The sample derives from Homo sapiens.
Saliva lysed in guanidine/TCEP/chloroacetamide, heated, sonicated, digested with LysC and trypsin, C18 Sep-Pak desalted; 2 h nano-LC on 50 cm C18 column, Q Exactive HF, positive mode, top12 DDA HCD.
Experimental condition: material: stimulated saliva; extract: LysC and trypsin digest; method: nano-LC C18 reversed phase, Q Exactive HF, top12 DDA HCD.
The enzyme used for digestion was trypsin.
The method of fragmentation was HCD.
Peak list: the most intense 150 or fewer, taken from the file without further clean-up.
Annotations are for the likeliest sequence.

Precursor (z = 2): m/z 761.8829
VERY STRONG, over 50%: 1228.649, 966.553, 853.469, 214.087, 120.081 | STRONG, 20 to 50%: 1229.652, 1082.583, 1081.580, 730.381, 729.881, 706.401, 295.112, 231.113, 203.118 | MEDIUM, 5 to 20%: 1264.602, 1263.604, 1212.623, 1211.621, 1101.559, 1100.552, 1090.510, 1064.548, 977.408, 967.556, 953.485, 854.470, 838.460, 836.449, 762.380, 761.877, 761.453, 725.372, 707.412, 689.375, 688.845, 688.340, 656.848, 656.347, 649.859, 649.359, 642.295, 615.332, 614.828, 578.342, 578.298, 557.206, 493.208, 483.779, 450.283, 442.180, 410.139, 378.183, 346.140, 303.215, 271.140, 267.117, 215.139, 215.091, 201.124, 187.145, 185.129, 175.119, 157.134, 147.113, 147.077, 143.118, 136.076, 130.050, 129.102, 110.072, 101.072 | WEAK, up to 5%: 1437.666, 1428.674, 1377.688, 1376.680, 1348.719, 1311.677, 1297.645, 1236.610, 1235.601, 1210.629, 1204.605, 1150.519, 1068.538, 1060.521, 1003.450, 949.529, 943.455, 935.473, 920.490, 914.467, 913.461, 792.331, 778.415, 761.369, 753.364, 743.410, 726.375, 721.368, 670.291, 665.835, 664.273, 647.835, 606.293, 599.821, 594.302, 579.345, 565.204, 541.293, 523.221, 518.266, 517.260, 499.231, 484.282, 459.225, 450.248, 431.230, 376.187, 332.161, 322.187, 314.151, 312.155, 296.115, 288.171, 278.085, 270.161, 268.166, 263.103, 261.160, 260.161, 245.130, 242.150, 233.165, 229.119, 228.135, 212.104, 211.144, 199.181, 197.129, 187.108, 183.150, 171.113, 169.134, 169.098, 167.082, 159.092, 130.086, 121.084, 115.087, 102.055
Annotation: 147.113 = y1 +K; 303.215 = y2 +R; 450.283 = y3 +F; 578.342 = y4 +Q; 706.401 = y5 +Q; 853.469 = y6 +F; 966.553 = y7 +L; 483.779 = y7(2+); 1081.580 = y8 +D; 541.293 = y8(2+); 1228.649 = y9 +F; 614.828 = y9(2+); 688.340 = y10(2+) +M[Oxidation]; 295.112 = b2 +FM[Oxidation]; 442.180 = b3 +F; 557.206 = b4 +D; 670.291 = b5 +L; 129.102 = y1-18; 130.086 = y1-17; 689.375 = y5-17; 836.449 = y6-17; 949.529 = y7-17; 1064.548 = y8-17; 1210.629 = y9-18; 1211.621 = y9-17; 1311.677 = y10-64; 656.347 = y10-64(2+); 231.113 = b2-64; 378.183 = b3-64; 493.208 = b4-64; 606.293 = b5-64; 267.117 = a2; 642.295 = a5; 729.881 = prec-64(2+); 753.364 = prec-17(2+); 761.877 = prec(2+); 201.124 = int DL-28; 229.119 = int DL; 233.165 = int LF-28; 261.160 = int LF; 263.103 = int FD; 376.187 = int FDL; 410.139 = int M[Oxidation]FD; 523.221 = int M[Oxidation]FDL; 101.072 = immonium Q; 120.081 = immonium F; 121.084 = immonium F+i; 296.115 = b2+i; 484.282 = y7(2+)+i; 579.345 = y4+i; 615.332 = y9(2+)+i; 656.848 = y10-64(2+)+i; 688.845 = y10(2+)+i; 730.381 = prec-64(2+)+i; 762.380 = prec(2+)+i; 854.470 = y6+i; 967.556 = y7+i; 1082.583 = y8+i; 1212.623 = y9-17+i; 1229.652 = y9+i
Assignment: FM[Oxidation]FDLFQQFRK [0.99]
Modifications: oxidation on M2; Molecular formula: C73H103N17O17S; Explained intensity: 65%; Bonds covered: 10 of 10; Measured neutral mass: 1521.751 Da